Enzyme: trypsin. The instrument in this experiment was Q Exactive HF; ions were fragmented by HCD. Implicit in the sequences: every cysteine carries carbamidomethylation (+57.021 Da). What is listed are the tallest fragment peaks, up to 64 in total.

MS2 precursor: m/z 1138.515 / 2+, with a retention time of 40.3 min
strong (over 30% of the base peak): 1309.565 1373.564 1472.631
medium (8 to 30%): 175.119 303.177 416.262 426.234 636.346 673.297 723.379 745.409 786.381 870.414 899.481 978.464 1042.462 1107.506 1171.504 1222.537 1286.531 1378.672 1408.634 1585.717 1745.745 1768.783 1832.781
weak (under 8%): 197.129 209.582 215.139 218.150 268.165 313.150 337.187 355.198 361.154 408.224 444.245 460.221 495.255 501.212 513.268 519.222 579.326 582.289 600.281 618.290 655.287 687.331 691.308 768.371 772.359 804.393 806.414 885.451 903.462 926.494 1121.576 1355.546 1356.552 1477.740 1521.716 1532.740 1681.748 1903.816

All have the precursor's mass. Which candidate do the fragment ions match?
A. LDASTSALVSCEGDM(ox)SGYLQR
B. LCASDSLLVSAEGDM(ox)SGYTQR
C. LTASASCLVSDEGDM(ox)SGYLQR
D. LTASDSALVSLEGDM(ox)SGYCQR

C, namely LTASASCLVSDEGDM(ox)SGYLQR. The number of matched b and y ions is 9 for A, 2 for B, 21 for C and 4 for D.

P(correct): 99%
Assigned peaks:
175.119: y1
197.129: b2-H2O
215.139: b2
268.165: b3-H2O
303.177: y2
355.198: b4-H2O
361.154: int. SCL
416.262: y3
426.234: b5-H2O
444.245: b5
460.221: int. SCLV
513.268: b6-H2O
579.326: y4
636.346: y5
673.297: b7-H2O
691.308: b7
723.379: y6
786.381: b8-H2O
804.393: b8
806.414: y7-CH4SO
870.414: y7
885.451: b9-H2O
903.462: b9
978.464: y9-CH4SO
1042.462: y9
1107.506: y10-CH4SO
1171.504: y10
1222.537: y11-CH4SO
1286.531: y11
1309.565: y12-CH4SO
1355.546: y12-H2O
1356.552: y12-H2O M+1
1373.564: y12
1408.634: y13-CH4SO
1472.631: y13
1521.716: y14-CH4SO
1585.717: y14
1681.748: y15-CH4SO
1745.745: y15
1768.783: y16-CH4SO
1832.781: y16
1903.816: y17